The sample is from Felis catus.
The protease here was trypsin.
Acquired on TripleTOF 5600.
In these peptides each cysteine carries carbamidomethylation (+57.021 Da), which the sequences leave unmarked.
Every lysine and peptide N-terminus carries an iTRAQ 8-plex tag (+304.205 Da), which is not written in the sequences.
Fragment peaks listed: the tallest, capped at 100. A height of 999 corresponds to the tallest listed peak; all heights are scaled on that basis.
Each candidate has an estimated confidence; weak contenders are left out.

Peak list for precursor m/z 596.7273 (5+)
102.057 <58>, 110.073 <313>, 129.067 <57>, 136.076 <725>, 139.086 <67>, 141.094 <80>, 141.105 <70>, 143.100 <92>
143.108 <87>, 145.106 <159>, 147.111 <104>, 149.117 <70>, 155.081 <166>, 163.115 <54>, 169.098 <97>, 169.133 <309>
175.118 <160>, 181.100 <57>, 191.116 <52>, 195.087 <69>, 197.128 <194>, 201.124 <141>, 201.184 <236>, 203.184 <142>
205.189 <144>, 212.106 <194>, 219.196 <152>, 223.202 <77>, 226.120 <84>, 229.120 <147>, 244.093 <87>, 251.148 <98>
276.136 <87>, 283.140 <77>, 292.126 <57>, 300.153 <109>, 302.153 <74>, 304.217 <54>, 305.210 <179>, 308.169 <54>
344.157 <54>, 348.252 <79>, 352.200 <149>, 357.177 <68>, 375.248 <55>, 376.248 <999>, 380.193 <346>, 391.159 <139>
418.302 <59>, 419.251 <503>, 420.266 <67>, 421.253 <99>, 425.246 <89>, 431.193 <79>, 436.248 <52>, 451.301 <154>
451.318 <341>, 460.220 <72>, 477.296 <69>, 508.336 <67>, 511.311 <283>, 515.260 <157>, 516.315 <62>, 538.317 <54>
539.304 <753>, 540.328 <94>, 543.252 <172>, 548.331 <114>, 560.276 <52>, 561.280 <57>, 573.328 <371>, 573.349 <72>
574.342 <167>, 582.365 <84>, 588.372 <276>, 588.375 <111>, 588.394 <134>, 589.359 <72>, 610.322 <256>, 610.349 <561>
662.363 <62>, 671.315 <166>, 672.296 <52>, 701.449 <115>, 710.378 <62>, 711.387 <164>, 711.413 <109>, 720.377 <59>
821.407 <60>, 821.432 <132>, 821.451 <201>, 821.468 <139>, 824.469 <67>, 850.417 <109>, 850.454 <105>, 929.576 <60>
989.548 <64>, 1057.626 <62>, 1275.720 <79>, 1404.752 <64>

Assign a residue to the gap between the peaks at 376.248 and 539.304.
A residue mass of 163.063, that of tyrosine (Y), matches the observed gap of 163.056.

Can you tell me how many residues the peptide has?
23 amino acid residues.

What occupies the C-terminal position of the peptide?
Lysine, i.e. K.

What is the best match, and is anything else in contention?
AYAPGGPAYQPVVEAFGADILHK
Confidence in the match: 0.99

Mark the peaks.
immonium H 110.073
immonium Y 136.076
int. APG 226.120
int. GAD 244.093
int. AFG 276.136
int. APGG 283.140
int. VEA 300.153
tag ion 305.210
a1 348.252
int. GADI 357.177
b1 376.248
int. PGGPA 380.193
int. FGAD 391.159
y1 451.318
int. PAYQ 460.220
a2 511.311
b2 539.304
int. PGGPAY 543.252
a3 582.365
y2 588.375
b3 610.349
y3 701.449
b6 821.451
y5 929.576
b8 989.548
y7 1057.626
y9 1275.720
y10 1404.752

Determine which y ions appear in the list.
y1, y2, y3, y5, y7, y9 and y10.